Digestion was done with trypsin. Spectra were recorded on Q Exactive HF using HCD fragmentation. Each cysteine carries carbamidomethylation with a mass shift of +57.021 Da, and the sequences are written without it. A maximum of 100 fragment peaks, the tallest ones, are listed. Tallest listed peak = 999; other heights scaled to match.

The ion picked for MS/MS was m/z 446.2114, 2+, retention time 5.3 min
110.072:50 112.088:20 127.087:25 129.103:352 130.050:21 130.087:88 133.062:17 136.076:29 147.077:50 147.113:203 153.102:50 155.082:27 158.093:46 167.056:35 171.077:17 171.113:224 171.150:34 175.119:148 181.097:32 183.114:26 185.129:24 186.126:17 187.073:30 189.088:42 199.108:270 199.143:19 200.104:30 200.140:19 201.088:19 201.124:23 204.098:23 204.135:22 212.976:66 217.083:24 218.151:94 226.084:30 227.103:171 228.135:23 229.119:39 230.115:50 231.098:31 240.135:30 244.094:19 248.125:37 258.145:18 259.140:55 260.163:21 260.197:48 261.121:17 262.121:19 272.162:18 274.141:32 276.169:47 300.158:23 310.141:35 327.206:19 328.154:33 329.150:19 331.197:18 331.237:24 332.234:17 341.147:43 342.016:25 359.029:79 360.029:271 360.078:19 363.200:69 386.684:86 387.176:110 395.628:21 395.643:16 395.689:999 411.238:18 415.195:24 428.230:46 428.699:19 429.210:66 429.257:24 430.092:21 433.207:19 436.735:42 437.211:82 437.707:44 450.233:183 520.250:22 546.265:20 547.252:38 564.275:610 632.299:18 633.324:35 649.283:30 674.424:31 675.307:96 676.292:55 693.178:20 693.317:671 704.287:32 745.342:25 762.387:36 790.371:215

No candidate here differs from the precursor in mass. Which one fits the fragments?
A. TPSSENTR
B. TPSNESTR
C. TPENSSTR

Chosen: C (TPENSSTR). The counts of b and y ions that match are 6 for A, 7 for B and 10 for C.

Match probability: 0.99
What each peak is: imm R-NH3 = 112.088; y1-NH3 = 158.093; ST-H2O internal = 171.077; a2 = 171.113; y1 = 175.119; b2-H2O = 181.097; ST internal = 189.088; b2 = 199.108; EN-H2O internal = 226.084; PE internal = 227.103; EN internal = 244.094; y2-NH3 = 259.140; y2 = 276.169; a3 = 300.158; b3-H2O = 310.141; b3 = 328.154; PEN internal = 341.147; y3 = 363.200; y7-H2O 2+ = 386.684; y7-NH3 2+ = 387.176; y7 2+ = 395.689; y4-NH3 = 433.207; prec-H2O 2+ = 437.211; y4 = 450.233; y5-H2O = 546.265; y5-NH3 = 547.252; y5 = 564.275; y6-H2O = 675.307; y6-NH3 = 676.292; y6 = 693.317; y7 = 790.371